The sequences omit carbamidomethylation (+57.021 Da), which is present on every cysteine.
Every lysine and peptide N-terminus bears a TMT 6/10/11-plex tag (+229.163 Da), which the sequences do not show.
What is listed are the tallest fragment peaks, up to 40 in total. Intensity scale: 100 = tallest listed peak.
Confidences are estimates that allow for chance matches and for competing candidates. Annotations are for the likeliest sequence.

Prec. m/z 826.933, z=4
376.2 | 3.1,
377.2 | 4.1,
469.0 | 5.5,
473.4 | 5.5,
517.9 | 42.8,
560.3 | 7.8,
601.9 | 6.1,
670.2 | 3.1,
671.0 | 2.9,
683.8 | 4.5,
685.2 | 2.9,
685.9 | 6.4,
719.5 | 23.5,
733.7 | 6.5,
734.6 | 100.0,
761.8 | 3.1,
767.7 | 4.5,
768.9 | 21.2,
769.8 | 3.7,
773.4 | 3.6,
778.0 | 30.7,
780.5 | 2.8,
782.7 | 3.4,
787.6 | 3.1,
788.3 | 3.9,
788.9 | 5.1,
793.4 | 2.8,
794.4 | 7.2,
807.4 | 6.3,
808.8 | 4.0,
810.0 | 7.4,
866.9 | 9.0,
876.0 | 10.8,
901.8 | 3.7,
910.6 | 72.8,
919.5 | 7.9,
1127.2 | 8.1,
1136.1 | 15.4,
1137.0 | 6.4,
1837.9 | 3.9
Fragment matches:
* 734.6 = y12 2+
* 910.6 = b16-H2O 2+
* 517.9 = y7 2+
* 778.0 = y13 2+
* 719.5 = b12 2+
* 768.9 = b13 2+ or y13-H2O 2+
* 1136.1 = b21 2+
* 876.0 = b15 2+ or y15-H2O 2+
* 866.9 = b15-H2O 2+
* 1127.2 = b21-H2O 2+
* 560.3 = y3
* 601.9 = y9 2+
* 1837.9 = b16
* 376.2 = y1
Leading candidate: EQPPAETPTDAAVLTSPPAPAPPVT(+79.97)PSK
Match confidence: strong, 85%
Next best: another sequence or form (very weak, 15%)
PTMs: phosphorylation on T25 | Intensity explained: 75% | Bond coverage: 7 of 27 | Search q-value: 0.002 | Protein match: MAP7 domain-containing protein 1 (MAP7D1, Q3KQU3) | Protein's organism: Homo sapiens | Measured neutral mass: 3303.703 Da | Order not fixed by the main ion series: E1-A12, V13-T15, P17-A19, P20-A21, P22-T25, P26-S27

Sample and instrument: The sample analysed here came from Homo sapiens. The study examines how short (3 h) amino acid withdrawal remodels the phosphoproteome of cytosolic and nuclear fractions of HEK293T cells. Fractionated samples from fed and starved cells were combined by TMT labelling, enriched for phosphopeptides and split into high-pH fractions. Sample details: strain: HEK293T; material: cells; extract: phosphopeptide enrichment (Fe-NTA); fraction: 5. Proteins were cut into peptides with trypsin. Fragmentation was carried out by CID, with Orbitrap Fusion Lumos as the instrument. Fragment m/z values are accurate only to about 0.5.